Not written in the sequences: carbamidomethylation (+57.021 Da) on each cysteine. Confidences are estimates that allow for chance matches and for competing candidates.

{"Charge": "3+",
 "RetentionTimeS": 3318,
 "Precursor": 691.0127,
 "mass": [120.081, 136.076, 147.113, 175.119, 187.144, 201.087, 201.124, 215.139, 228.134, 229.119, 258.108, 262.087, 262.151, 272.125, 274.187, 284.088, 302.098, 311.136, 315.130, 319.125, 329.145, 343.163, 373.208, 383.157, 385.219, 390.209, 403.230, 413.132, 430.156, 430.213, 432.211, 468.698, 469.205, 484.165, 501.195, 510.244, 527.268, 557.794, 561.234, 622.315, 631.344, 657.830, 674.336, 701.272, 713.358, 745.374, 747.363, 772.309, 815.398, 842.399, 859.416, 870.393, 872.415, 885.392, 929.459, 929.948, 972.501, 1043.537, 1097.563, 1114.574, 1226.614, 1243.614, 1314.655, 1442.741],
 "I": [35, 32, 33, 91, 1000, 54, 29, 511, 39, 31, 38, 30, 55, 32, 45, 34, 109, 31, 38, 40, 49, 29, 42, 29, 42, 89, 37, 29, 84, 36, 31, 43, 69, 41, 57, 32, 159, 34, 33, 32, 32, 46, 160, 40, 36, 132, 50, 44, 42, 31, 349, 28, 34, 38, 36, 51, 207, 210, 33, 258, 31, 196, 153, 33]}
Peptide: TLLN[Deamidated]GEQAEAAINAFHQSR
Posterior probability: 0.65
Also possible: TLLNGEQ[Deamidated]AEAAINAFHQSR (prob. 0.35)
Species: Homo sapiens | Precursor neutral mass: 2070.016 Da
What each peak is (best match): 120.081 imm F, 175.119 y1, 187.144 a2, 201.087 int AE, 201.124 int LN[Deamidated]-CO, 215.139 b2, 228.134 int IN, 229.119 int LN[Deamidated], 258.108 int EQ, 262.151 y2, 272.125 int AEA, 284.088 int N[Deamidated]GE-H2O, 302.098 int N[Deamidated]GE, 311.136 int EQA-H2O, 315.130 int GEQ, 329.145 int EQA, 343.163 int AEAA, 390.209 y3, 430.156 int N[Deamidated]GEQ, 430.213 y7++, 510.244 y4-NH3, 527.268 y4, 557.794 y10++, 622.315 y11++, 657.830 y12++, 674.336 y5, 745.374 y6, 859.416 y7, 972.501 y8, 1043.537 y9, 1114.574 y10, 1243.614 y11, 1314.655 y12

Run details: The biological material was derived from Homo sapiens. Conditions of this sample: clinical group: histologically normal; time: adult; material: monocytes; extract: basic reversed-phase peptide fractionation; method: basic reversed-phase fractionation, LTQ Orbitrap Elite; fraction: 14. Peptides were fragmented with HCD.